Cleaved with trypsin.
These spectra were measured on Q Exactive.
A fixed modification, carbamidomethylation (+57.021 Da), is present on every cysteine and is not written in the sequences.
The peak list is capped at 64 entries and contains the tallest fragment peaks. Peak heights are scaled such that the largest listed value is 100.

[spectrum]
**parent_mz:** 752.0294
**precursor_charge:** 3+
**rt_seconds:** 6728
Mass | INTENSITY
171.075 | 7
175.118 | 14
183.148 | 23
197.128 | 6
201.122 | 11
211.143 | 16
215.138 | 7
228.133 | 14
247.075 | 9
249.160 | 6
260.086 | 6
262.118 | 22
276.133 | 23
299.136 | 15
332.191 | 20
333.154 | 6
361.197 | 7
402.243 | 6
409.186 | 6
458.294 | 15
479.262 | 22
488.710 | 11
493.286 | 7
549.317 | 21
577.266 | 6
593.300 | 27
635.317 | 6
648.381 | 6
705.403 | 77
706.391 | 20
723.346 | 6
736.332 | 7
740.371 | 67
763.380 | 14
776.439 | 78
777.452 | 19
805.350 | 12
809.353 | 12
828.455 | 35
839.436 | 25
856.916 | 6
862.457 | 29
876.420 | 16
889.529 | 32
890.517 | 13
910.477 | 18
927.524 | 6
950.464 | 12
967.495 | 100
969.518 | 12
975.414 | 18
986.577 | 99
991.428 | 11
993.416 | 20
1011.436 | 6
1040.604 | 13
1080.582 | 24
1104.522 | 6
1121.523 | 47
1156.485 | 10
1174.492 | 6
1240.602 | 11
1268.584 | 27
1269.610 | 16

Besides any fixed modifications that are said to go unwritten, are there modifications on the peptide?
No modification to report.

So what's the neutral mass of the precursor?
By the relation M = (m/z − 1.00728) × 3, M is 2253.066 Da.

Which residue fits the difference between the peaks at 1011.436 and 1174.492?
Here the gap is 163.056, a match for tyrosine (Y) with its residue mass of 163.063.

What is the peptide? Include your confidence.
{"FQGSSTQSTSYIGAVFNFNAK": 0.99}

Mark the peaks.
{"y9": 967.50, "y6": 740.37, "y5": 593.30, "y7": 839.44, "y10": 1080.58, "b2": 276.13, "y4": 479.26, "y3": 332.19, "b10-18": 993.42, "y8": 910.48, "int GAV": 228.13, "b8-18": 805.35, "y9-17": 950.46, "y2-17": 201.12, "b11-18": 1156.49, "b7": 736.33, "int FNF": 409.19, "b11": 1174.49, "b10": 1011.44, "y6-17": 723.35, "b3": 333.15}

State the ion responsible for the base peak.
At m/z 967.495: y9, corresponding to the last 9 residues (GAVFNFNAK), charge 1+.

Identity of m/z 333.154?
m/z 333.154 = b3; the first 3 residues (FQG), charge 1+.

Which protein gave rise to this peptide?
TNFSF10 (MEDL_3071, A0A8S3PV99), residues 258 to 278.

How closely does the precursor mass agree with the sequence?
From the calculated m/z, 752.0307, an error of -1.7 ppm follows.